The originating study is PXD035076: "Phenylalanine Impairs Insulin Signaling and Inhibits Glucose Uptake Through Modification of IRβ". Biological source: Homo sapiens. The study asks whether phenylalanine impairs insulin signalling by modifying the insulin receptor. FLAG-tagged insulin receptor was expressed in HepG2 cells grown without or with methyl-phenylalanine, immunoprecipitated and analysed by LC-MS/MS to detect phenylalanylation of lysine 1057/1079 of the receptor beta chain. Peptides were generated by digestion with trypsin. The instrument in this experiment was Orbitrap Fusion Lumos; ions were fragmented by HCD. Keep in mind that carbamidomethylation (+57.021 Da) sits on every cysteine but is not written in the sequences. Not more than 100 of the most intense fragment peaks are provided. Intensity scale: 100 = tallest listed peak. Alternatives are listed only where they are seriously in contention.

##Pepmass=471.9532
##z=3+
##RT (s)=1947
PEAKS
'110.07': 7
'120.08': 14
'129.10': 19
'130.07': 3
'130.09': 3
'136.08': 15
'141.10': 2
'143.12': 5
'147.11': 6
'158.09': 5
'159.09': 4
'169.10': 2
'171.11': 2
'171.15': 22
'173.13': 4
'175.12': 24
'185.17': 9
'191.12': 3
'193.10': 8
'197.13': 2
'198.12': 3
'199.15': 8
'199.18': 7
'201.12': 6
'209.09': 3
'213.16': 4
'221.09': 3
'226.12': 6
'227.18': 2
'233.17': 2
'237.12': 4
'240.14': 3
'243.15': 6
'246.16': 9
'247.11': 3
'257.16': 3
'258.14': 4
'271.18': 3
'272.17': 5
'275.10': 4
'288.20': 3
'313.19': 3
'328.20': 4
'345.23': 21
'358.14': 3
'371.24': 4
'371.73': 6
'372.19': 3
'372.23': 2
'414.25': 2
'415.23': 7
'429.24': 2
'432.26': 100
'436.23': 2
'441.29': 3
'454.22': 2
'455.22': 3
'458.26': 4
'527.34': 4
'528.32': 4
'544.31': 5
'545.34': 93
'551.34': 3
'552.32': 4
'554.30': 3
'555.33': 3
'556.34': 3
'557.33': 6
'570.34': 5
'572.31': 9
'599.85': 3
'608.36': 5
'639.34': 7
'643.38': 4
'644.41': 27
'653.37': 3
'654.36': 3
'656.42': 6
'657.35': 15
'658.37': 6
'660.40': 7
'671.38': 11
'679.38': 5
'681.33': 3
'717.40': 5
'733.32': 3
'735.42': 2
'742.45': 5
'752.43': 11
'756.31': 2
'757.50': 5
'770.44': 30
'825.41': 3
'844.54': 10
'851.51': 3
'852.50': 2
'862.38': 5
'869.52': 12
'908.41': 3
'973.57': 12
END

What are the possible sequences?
{"VVNKESLVISGLR": "99%"}

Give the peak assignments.
143.12 internal GL-CO
158.09 y1-NH3
171.11 internal GL
171.15 a2
173.13 internal SL-CO
175.12 y1
185.17 internal LV-CO
199.15 b2
201.12 internal SL
213.16 internal LV
240.14 internal KE-H2O
243.15 internal NK
258.14 internal KE
271.18 y2-NH3
288.20 y2
313.19 b3
328.20 y3-NH3
345.23 y3
372.19 internal NKE
414.25 y4-H2O
415.23 y4-NH3
429.24 internal ESLV
432.26 y4
441.29 b4
458.26 internal KESL
527.34 y5-H2O
528.32 y5-NH3
545.34 y5
551.34 y10^2+
552.32 b5-H2O
599.85 y11-NH3^2+
608.36 y11^2+
639.34 b6-H2O
644.41 y6
657.35 b6
742.45 a7
752.43 b7-H2O
757.50 y7
770.44 b7
844.54 y8
851.51 b8-H2O
869.52 b8
973.57 y9

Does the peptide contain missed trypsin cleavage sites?
1 left uncut: after K4.

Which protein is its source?
Insulin receptor (INSR, P06213), residues 801 to 813.